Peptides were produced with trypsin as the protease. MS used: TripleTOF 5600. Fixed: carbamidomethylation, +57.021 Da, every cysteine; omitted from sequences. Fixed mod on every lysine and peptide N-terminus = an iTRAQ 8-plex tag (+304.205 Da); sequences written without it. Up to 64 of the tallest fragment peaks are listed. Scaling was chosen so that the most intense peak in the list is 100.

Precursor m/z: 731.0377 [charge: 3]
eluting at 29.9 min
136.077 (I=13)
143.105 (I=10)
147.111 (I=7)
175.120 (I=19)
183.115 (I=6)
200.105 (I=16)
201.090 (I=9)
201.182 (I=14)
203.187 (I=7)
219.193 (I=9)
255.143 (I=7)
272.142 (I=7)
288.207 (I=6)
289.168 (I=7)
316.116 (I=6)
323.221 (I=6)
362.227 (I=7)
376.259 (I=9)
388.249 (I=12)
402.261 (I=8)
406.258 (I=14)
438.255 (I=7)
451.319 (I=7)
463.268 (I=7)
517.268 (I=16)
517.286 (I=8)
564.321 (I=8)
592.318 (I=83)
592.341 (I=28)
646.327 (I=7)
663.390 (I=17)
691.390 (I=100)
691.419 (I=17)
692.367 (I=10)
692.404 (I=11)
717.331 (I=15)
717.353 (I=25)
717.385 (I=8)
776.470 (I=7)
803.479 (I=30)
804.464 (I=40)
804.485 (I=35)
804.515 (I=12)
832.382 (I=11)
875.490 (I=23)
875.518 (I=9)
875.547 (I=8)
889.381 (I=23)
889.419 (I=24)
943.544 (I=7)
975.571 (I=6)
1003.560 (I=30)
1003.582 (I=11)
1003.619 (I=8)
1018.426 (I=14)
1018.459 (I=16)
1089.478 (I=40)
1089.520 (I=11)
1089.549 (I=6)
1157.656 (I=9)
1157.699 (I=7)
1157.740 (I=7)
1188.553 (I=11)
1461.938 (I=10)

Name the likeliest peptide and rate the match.
TGEVIAQVAEGDAEDINR
Est. probability: 99%

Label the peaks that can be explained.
[(175.120, "y1"), (200.105, "int AQ"), (201.090, "int AE"), (316.116, "int DAE"), (406.258, "b1"), (517.268, "y4"), (564.321, "a3"), (592.318, "b3"), (646.327, "y5"), (691.390, "b4"), (717.353, "y6"), (804.485, "b5"), (832.382, "y7"), (875.518, "b6"), (1003.582, "b7"), (1018.459, "y9"), (1089.478, "y10"), (1188.553, "y11")]

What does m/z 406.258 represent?
The peak at m/z 406.258 is assigned to b1, which represents the first residue (T), charge 1+.

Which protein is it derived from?
aldehyde dehydrogenase (NAD(+)) (Ahy_B01g054897, A0A445AUI1), residues 84 to 101.

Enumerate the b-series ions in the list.
b1, b3, b4, b5, b6 and b7.

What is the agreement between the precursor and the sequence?
The error is -7.2 ppm, given a calculated m/z of 731.0430.